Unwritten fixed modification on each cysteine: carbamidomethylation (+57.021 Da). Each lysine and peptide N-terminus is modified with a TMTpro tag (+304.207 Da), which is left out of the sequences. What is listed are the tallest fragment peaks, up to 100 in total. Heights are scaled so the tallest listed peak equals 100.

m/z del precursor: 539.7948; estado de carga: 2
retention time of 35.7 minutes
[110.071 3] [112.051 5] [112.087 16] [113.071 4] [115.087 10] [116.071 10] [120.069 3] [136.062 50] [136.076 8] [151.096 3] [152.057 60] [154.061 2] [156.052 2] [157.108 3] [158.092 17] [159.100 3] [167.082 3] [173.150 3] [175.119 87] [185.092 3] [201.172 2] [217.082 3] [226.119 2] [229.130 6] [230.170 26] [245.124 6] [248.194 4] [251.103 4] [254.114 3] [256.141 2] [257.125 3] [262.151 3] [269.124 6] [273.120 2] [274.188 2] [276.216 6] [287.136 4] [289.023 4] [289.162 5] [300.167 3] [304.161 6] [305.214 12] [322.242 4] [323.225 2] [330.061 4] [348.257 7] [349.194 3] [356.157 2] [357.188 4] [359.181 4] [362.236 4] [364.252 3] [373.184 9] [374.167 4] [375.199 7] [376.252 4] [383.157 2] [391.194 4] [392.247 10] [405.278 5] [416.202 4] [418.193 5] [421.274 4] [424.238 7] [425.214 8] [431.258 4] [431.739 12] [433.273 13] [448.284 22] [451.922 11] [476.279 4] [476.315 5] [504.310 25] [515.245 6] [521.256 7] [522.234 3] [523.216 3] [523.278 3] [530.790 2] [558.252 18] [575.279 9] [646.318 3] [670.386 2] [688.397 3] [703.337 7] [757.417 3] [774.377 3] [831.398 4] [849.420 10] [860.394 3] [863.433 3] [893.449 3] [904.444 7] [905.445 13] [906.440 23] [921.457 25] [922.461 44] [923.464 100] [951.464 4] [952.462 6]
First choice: AGAPSSER
Certainty: 0.98
Close rivals: none found
Chemical formula: C38[13C]7H76N12[15N]2O16
Error: +1.0 ppm
From protein: Pleckstrin homology domain-containing family G member 2 (PLEKHG2, Q9H7P9)
Protein positions: 805-812
Species: Homo sapiens
Precursor neutral mass: 1077.575 Da
What each peak is: y1 = 175.119, b3 = 504.310, y5-NH3 = 558.252, y1-NH3 = 158.092, R-NH3 immonium = 112.087, b2 = 433.273, intact tag = 305.214, y3-H2O = 373.184, y5 = 575.279, y7 = 703.337, a1 = 348.257, y2 = 304.161, a3 = 476.315, a2 = 405.278, y2-NH3 = 287.136, b1 = 376.252, y3 = 391.194, y3-NH3 = 374.167, b5 = 688.397, y1-H2O = 157.108, y6 = 646.318, b6-H2O = 757.417, p-H2O²⁺ = 530.790, int GAP = 226.119, b5-H2O = 670.386

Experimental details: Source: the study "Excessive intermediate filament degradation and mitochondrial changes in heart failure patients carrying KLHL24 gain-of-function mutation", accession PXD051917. Sampled organism(s): Homo sapiens. The enzyme used for digestion was trypsin. Acquired on Orbitrap Exploris 480 with HCD.